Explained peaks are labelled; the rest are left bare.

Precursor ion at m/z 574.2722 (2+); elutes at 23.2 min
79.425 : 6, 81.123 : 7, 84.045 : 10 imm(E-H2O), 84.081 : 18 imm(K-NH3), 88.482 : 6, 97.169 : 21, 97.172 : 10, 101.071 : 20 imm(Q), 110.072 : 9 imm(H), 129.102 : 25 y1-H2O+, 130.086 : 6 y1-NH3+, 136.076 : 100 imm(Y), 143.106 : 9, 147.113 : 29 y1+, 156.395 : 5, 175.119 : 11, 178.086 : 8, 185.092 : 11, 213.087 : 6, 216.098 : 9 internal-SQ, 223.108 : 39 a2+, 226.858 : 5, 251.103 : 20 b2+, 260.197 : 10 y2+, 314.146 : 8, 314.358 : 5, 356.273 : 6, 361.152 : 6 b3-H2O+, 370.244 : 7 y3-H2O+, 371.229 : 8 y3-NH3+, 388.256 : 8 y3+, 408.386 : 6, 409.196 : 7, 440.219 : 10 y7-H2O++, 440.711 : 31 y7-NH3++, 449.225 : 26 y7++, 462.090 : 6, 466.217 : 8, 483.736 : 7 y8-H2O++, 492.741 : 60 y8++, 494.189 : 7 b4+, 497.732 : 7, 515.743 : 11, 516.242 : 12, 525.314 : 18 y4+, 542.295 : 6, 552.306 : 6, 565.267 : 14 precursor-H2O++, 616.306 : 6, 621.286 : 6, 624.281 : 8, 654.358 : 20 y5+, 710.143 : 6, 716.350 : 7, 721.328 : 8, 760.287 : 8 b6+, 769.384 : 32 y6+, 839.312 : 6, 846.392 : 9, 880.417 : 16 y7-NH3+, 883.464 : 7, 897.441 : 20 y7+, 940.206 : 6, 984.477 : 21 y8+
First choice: YSQDEHQLK 99%
Mods: none
Molecular formula: C49H74N14O18
Mass error: -0.6 ppm
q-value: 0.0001
From protein: U5 small nuclear ribonucleoprotein 200 kDa helicase (Brr2, Q9VUV9)
Location: 1245-1253
Taxon: Drosophila melanogaster
Neutral mass: 1146.530 Da
Residues whose order the peaks leave open: none

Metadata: Sample source (organism): Drosophila melanogaster. Sample conditions: strain: S2R+; material: cells; genotype: control knockdown (lacZ dsRNA). Proteolysis was carried out with trypsin. For these measurements the instrument was Q Exactive Plus and fragmentation was done by HCD.